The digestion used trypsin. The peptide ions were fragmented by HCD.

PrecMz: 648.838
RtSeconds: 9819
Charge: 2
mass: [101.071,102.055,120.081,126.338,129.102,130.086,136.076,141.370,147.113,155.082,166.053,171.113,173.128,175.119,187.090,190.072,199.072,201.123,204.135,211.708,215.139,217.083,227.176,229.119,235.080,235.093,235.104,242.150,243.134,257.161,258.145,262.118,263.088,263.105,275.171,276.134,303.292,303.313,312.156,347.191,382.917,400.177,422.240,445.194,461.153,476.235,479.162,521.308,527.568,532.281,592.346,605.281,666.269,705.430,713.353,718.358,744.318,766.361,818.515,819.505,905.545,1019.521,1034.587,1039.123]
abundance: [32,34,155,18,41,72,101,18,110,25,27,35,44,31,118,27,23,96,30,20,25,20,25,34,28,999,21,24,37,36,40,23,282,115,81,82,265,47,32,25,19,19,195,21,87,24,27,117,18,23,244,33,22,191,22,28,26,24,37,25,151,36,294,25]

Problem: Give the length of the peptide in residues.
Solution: 11 residues.

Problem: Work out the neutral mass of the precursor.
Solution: 1295.661 Da, found by subtracting 1.00728 from the m/z and multiplying the difference by 2.

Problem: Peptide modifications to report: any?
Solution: The answer is yes: methylthio (MMTS) blocking on C1.

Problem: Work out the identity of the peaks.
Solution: 147.113 is y1 +K; 275.171 is y2 +Q; 422.240 is y3 +F; 521.308 is y4 +V; 592.346 is y5 +A; 705.430 is y6 +I; 818.515 is y7 +L; 905.545 is y8 +S; 1034.587 is y9 +E; 263.088 is b2 +C[Methylthio]I; 479.162 is b4 +ES; 129.102 is y1-H2O; 130.086 is y1-NH3; 257.161 is y2-H2O; 258.145 is y2-NH3; 461.153 is b4-H2O; 235.093 is a2; 171.113 is internal AV; 173.128 is internal SL-CO; 199.072 is internal ES-H2O; 201.123 is internal SL; 215.139 is internal IE-CO; 217.083 is internal ES; 227.176 is internal LI; 243.134 is internal IE; 276.134 is internal FQ; 101.071 is Q immonium; 102.055 is E immonium; 120.081 is F immonium

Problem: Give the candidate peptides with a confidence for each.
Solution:
1. C[Methylthio]IESLIAVFQK, secure
Likely also present: LQNELDNVSTLLEEAEK/3 at m/z 649.00, with 242.150 is b2; 347.191 is y3; 476.235 is y4; 605.281 is y5; 718.358 is y6; 1019.521 is y9